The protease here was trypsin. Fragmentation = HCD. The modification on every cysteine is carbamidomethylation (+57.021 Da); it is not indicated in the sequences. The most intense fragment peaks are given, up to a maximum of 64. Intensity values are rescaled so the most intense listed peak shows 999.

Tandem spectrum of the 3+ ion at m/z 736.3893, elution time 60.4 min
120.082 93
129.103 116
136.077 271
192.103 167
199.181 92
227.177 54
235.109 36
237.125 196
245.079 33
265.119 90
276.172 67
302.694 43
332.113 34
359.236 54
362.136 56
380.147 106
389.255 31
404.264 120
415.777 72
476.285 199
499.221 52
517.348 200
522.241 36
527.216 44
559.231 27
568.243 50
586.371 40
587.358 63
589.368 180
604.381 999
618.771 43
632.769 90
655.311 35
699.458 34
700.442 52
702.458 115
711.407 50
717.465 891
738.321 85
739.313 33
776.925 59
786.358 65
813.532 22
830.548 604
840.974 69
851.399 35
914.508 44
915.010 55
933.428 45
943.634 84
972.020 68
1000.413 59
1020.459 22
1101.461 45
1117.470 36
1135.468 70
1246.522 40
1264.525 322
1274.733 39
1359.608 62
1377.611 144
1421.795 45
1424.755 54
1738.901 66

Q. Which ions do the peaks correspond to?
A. 404.264: y3; 517.348: y4; 604.381: y5; 302.694: y5++; 717.465: y6; 359.236: y6++; 830.548: y7; 415.777: y7++; 943.634: y8; 1274.733: y11; 1421.795: y12; 711.407: y12++; 776.925: y13++; 840.974: y14++; 914.508: y15++; 972.020: y16++; 265.119: b2; 380.147: b3; 527.216: b4; 655.311: b5; 786.358: b6; 933.428: b7; 1020.459: b8; 568.243: b9++; 1264.525: b10; 632.769: b10++; 1377.611: b11; 129.103: y1-H2O; 586.371: y5-H2O; 587.358: y5-NH3; 699.458: y6-H2O; 700.442: y6-NH3; 362.136: b3-H2O; 1117.470: b9-H2O; 1246.522: b10-H2O; 1359.608: b11-H2O; 237.125: a2; 499.221: a4; 199.181: int. IL-CO; 227.177: int. IL; 235.109: int. FS; 245.079: int. DE; 276.172: int. FK; 332.113: int. SDE; 522.241: int. DFKM; 120.082: immonium F; 136.077: immonium Y; 915.010: y15++ iso1

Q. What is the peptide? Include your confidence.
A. YTDFKMFSDEILLSLTRK
How sure: 0.99

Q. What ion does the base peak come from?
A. For m/z 604.381, the assignment is y5: the last 5 residues (SLTRK), charge 1+.

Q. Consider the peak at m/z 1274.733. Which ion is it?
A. Peak at m/z 1274.733, assigned y11: the last 11 residues (SDEILLSLTRK), charge 1+.

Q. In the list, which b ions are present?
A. b2, b3, b4, b5, b6, b7, b8, b9, b10 and b11.

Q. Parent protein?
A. Protein O-glucosyltransferase 3 (POGLUT3, Q7Z4H8), residues 211 to 228.